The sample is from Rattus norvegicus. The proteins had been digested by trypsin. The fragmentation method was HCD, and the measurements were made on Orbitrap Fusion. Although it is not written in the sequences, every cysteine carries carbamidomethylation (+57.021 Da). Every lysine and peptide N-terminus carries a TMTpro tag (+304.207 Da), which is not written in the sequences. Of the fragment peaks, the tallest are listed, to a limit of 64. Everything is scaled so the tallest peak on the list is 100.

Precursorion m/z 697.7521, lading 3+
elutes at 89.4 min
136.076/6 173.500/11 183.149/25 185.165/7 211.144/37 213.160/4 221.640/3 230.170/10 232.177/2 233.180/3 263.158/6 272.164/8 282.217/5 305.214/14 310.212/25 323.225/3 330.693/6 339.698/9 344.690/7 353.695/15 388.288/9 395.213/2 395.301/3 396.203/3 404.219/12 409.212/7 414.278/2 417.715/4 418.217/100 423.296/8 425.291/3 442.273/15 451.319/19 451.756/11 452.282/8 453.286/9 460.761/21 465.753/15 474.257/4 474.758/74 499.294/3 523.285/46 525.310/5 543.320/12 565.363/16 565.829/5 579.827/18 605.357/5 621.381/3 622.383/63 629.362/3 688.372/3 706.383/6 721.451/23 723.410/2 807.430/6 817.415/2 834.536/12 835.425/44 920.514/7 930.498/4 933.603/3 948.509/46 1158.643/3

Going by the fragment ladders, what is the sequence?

Precursor neutral mass is 2090.234 Da (m/z 697.7521, charge state 3+).

Stepping through the y ions from the C-terminus, beginning from water plus a proton (19.018):
y1 451.319: +432.301 = K(+304.21)
y2 565.363: +114.044 = N
y3 622.383: +57.020 = G
y4 721.451: +99.068 = V
y5 834.536: +113.085 = L/I
y6 933.603: +99.067 = V
Gap between the last y ion and the whole peptide (MH+): 1157.64 = a stretch that the mass alone does not identify

The b-ion series, read from the N-terminus, with a start of 1.007 (one proton):
b1 442.273: +441.266 = H with the terminal +304.21
b2 543.320: +101.047 = T
b3 706.383: +163.063 = Y
b4 835.425: +129.042 = E
b5 948.509: +113.084 = L/I
b7 1158.643: +210.134 = possibly L/I + P (order not shown)

Partial sequence: HTYEL<gap 210.134>VLVGNK. Leu and Ile weigh the same, so both are written L.

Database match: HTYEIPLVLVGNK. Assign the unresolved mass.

210.134 Da is PL, whose residues add up to 210.137.
The peptide's calculated mass is 2090.239 Da.

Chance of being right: 99%
Peak labels: 136.076 [Y immonium]; 183.149 [internal IP-CO]; 185.165 [internal LV-CO]; 211.144 [internal IP]; 213.160 [internal LV]; 221.640 [b1^2]; 263.158 [b2-H2O^2]; 272.164 [b2^2]; 305.214 [whole tag]; 310.212 [internal PLV]; 344.690 [b3-H2O^2]; 353.695 [b3^2]; 409.212 [b4-H2O^2]; 414.278 [a1]; 418.217 [b4^2]; 423.296 [internal IPLV]; 442.273 [b1]; 451.319 [y1]; 465.753 [b5-H2O^2]; 474.758 [b5^2]; 523.285 [b6^2]; 525.310 [b2-H2O]; 543.320 [b2]; 565.363 [y2]; 579.827 [b7^2]; 605.357 [y3-NH3]; 622.383 [y3]; 629.362 [b8^2]; 688.372 [b3-H2O]; 706.383 [b3]; 721.451 [y4]; 807.430 [a4]; 817.415 [b4-H2O]; 834.536 [y5]; 835.425 [b4]; 920.514 [a5]; 930.498 [b5-H2O]; 933.603 [y6]; 948.509 [b5]; 1158.643 [b7]